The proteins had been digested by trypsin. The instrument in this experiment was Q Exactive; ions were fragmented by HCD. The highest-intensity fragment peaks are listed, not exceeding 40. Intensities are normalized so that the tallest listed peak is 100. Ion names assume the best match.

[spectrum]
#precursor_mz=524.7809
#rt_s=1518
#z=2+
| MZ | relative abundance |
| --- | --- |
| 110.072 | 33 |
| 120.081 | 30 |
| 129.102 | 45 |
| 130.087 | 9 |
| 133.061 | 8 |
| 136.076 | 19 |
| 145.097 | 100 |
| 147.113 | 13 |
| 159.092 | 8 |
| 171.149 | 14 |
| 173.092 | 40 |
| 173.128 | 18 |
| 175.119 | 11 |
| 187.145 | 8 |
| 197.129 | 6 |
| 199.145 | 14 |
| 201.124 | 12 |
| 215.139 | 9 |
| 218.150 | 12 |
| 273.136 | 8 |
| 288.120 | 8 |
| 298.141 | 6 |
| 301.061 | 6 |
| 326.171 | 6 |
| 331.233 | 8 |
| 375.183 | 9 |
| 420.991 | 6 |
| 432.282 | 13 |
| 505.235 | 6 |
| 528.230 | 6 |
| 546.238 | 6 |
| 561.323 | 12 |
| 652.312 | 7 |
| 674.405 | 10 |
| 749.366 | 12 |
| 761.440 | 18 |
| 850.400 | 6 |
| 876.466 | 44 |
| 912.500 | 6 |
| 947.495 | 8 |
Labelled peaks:
  145.10 a2+
  129.10 y1-H2O+
  876.47 y8+
  173.09 b2+
  761.44 y7+
  147.11 y1+
  432.28 y4+
  218.15 y2+
  561.32 y5+
  201.12 y2-NH3+
  674.41 y6+
  130.09 y1-NH3+
  215.14 internal TL
  331.23 y3+
  288.12 b3+
  187.15 internal TL-CO
  947.50 y9+
  197.13 internal TL-H2O
Match: TADSLETLAK
Confidence in the match: 99%
Molecular formula: C44H77N11O18 | Matched intensity: 61% | Order not shown by the fragments: none